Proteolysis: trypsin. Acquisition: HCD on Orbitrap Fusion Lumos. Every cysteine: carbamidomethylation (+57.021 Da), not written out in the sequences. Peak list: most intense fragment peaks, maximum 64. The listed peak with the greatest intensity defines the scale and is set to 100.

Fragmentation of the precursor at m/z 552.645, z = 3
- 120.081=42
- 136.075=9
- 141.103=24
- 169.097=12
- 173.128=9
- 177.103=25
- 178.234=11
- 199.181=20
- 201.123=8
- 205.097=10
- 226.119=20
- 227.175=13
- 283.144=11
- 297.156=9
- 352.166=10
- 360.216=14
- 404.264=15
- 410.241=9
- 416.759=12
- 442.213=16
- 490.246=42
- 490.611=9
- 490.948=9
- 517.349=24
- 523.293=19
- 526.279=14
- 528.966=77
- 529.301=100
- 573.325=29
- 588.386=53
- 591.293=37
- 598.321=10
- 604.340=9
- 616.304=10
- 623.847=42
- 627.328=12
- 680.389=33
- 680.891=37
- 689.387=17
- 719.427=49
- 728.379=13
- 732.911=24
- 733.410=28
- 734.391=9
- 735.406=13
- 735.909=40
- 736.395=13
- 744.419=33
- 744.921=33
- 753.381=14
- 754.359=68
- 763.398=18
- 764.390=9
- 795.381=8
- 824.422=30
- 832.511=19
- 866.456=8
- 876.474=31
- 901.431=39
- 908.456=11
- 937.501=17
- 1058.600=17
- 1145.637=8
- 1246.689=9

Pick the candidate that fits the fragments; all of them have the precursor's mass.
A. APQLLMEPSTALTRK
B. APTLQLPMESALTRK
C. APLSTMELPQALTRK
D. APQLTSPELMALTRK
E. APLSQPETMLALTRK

D, i.e. APQLTSPELMALTRK. Match counts for b and y ions: 10 for A, 7 for B, 5 for C, 20 for D and 8 for E.

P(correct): 99%
Annotated peaks: 529.301 y14³⁺ M+1 | 528.966 y14³⁺ | 588.386 y5 | 719.427 y6 | 623.847 y11²⁺ | 735.909 y13-NH3²⁺ | 680.891 y12²⁺ M+1 | 744.921 y13²⁺ M+1 | 680.389 y12²⁺ | 744.419 y13²⁺ | 824.422 b8 | 573.325 y10²⁺ | 517.349 y4 | 141.103 a2 | 832.511 y7 | 1058.600 y9 | 937.501 b9 | 404.264 y3 | 360.216 y6²⁺ | 735.406 y13-H2O²⁺ | 169.097 b2 | 416.759 y7²⁺ | 598.321 b6 | 410.241 b4 | 1246.689 y11 | 297.156 b3 | 1145.637 y10